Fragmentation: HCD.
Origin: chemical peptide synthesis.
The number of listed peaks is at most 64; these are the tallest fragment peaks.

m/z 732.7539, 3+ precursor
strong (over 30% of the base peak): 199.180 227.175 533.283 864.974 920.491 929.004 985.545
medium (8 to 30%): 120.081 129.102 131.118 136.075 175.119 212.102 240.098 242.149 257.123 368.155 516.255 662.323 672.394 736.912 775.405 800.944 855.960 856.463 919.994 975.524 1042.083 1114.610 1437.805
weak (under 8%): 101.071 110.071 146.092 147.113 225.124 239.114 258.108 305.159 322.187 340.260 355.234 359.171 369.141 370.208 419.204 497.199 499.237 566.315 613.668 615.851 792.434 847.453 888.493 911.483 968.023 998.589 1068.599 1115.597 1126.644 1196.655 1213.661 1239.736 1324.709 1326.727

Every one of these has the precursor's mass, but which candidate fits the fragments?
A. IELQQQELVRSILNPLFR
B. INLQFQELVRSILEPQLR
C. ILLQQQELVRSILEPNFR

Option: C; peptide: ILLQQQELVRSILEPNFR.

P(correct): 0.99
Explained peaks: 175.119: y1 +R, 322.187: y2 +F, 533.283: y4 +PN, 662.323: y5 +E, 775.405: y6 +L, 888.493: y7 +I, 975.524: y8 +S, 566.315: y9++ +R, 615.851: y10++ +V, 672.394: y11++ +L, 736.912: y12++ +E, 800.944: y13++ +Q, 864.974: y14++ +Q, 929.004: y15++ +Q, 985.545: y16++ +L, 1042.083: y17++ +L, 227.175: b2 +IL, 340.260: b3 +L, 305.159: y2-NH3, 419.204: y3-NH3, 516.255: y4-NH3, 1114.610: y9-NH3, 1213.661: y10-NH3, 792.434: y13-NH3++, 855.960: y14-H2O++, 856.463: y14-NH3++, 919.994: y15-H2O++, 920.491: y15-NH3++, 199.180: a2, 212.102: int PN, 240.098: int QE-H2O, 242.149: int LQ, 257.123: int QQ, 258.108: int QE, 355.234: int LLQ, 359.171: int PNF, 370.208: int LQQ, 101.071: immonium Q, 120.081: immonium F